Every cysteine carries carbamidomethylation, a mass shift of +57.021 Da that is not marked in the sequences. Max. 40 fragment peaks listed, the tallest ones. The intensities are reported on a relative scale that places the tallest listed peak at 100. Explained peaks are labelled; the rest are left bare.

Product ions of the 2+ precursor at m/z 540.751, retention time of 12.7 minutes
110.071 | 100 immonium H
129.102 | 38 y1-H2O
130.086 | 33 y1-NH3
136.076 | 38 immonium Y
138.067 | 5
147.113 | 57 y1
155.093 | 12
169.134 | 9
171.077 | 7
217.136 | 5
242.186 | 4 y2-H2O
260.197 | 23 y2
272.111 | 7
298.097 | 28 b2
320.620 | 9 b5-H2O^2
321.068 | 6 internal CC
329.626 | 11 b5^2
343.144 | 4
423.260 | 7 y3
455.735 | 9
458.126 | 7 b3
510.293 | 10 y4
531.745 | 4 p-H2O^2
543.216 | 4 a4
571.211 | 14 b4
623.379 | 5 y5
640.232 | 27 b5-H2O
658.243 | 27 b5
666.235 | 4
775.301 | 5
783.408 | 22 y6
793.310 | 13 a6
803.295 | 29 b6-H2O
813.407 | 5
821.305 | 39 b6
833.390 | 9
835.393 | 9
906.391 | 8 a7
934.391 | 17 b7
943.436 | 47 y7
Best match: HCCISYLK 0.99
Modified residues: only the fixed ones
Calculated mass: 1079.4892 Da
Explained intensity: 88%
Protein: Fibulin-2 (Fbln2, G3V6X1)
Protein positions: 469-476
Taxon: Rattus norvegicus
Observed mass: 1079.487 Da

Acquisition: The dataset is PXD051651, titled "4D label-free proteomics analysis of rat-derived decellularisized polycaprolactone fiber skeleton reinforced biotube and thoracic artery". Sample species: Rattus norvegicus. Experimental condition: material: decellularized polycaprolactone fiber reinforced biotube. Enzyme: trypsin. Instrument = Orbitrap Fusion; fragmentation = HCD.